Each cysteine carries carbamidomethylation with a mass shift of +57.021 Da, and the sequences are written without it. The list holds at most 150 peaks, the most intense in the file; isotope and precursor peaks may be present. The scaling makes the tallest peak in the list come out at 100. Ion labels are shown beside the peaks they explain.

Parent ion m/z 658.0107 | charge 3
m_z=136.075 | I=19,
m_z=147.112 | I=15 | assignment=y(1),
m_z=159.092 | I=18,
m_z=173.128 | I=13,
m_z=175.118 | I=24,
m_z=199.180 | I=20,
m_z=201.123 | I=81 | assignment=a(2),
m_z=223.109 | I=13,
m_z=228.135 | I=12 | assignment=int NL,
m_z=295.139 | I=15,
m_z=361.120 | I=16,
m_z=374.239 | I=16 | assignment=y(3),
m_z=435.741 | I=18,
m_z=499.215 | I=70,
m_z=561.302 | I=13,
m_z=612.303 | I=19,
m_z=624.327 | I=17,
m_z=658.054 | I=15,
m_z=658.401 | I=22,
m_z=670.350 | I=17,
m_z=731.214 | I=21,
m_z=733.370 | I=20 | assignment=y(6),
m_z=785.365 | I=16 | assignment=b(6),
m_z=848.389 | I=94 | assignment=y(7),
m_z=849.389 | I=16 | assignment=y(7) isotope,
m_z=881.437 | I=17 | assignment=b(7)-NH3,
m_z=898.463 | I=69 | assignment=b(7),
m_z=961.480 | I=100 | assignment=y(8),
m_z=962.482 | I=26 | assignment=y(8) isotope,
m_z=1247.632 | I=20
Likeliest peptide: DLK[GG]AENLLLDNNMNIK
P(correct): 0.90
Modified residues: a diglycine remnant of ubiquitin on K3 | Monoisotopic mass: 1971.0095 Da | Mass error: +0.4 ppm | Intensity explained: 57% | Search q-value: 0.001 | Taxon: Mus musculus | Observed mass: 1971.010 Da

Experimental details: Origin (species): Mus musculus. The study profiles protein ubiquitination in mouse macrophages polarized by different stimuli. Macrophages treated with PBS (control), LPS (pro-inflammatory) or IL-4 (alternative stimulation) were subjected to ubiquitin-remnant (K-ε-GG) peptide enrichment and label-free LC-MS/MS, one run per condition. Proteins were digested with trypsin. Instrument = Q Exactive; fragmentation = HCD.